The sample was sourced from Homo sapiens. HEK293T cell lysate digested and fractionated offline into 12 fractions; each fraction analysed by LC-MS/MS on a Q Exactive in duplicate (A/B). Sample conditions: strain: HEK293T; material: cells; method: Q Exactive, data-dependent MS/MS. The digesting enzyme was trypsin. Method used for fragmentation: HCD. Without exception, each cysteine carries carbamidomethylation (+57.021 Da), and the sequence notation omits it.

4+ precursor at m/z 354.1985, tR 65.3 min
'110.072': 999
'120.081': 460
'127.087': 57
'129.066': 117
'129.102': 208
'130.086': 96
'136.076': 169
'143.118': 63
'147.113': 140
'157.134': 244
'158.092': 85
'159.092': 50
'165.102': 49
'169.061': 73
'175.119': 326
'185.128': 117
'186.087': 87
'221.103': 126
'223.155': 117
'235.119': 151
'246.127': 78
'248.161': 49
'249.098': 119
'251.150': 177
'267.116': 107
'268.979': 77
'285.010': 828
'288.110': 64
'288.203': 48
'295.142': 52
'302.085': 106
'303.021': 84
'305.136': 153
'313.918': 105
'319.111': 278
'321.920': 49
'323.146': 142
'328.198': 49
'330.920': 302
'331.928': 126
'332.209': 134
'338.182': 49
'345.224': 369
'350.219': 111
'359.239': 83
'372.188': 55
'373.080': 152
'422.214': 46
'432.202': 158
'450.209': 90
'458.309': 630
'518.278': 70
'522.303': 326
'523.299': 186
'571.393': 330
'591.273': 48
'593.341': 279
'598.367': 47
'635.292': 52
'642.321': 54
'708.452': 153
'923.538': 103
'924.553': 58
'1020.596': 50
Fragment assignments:
mz,ion
175.119,y1
288.203,y2
345.224,y3
458.309,y4
571.393,y5
708.452,y6
923.538,y8
1020.596,y9
129.066,b2
158.092,y1-17
328.198,y3-17
323.146,GQH internal
450.209,QHPS internal
110.072,immonium H
Putative IDs:
- AGQHPSQHLIGLR - 99%
Calculated monoisotopic mass: 1412.7637 Da
Mass error: +0.9 ppm
Share of listed intensity explained: 34%
Cleavages seen: 9 of 12
Order not fixed by the main ion series: A1-G2, Q3-H4, S6-Q7